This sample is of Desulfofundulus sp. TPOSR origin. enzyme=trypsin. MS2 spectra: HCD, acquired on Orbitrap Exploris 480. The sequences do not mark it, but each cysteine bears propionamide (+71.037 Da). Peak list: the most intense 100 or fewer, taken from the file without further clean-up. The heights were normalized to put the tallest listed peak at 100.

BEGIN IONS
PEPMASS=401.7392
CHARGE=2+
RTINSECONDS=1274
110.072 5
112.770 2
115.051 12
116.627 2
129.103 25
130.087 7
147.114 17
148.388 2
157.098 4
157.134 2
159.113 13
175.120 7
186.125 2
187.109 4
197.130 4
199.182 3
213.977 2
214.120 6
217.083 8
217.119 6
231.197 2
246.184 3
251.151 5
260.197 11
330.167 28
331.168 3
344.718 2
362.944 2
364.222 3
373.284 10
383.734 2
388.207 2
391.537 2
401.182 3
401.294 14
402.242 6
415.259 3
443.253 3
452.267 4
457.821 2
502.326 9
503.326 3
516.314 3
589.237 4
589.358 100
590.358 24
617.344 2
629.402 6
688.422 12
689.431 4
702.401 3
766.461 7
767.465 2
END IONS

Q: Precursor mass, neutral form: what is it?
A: That works out to 801.464 Da: (m/z − 1.00728) × 2.

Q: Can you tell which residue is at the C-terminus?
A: Lysine, written K.

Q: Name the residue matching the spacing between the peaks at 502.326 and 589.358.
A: Between the peaks lies a gap of 87.032, matching serine (S), for which the residue mass is 87.032.

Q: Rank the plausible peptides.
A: GGVSELIK
Probability correct: 99%
Competing matches: n/a

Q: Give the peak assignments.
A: 115.051 (b2), 129.103 (y1-H2O), 130.087 (y1-NH3), 147.114 (y1), 157.098 (GV internal), 159.113 (VS-CO internal), 186.125 (a3), 187.109 (VS internal), 214.120 (b3), 217.083 (SE internal), 260.197 (y2), 330.167 (SEL internal), 331.168 (SEL internal isotope), 344.718 (y6^2+), 364.222 (y7-H2O^2+), 373.284 (y3), 443.253 (SELI internal), 502.326 (y4), 503.326 (y4 isotope), 589.358 (y5), 590.358 (y5 isotope), 688.422 (y6), 689.431 (y6 isotope)

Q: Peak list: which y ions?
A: y1, y2, y3, y4, y5 and y6.

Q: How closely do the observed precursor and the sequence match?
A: The theoretical m/z is 401.7371, which gives an error of +5.3 ppm.

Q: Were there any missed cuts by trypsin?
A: Zero missed sites.

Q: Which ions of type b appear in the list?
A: b2 and b3.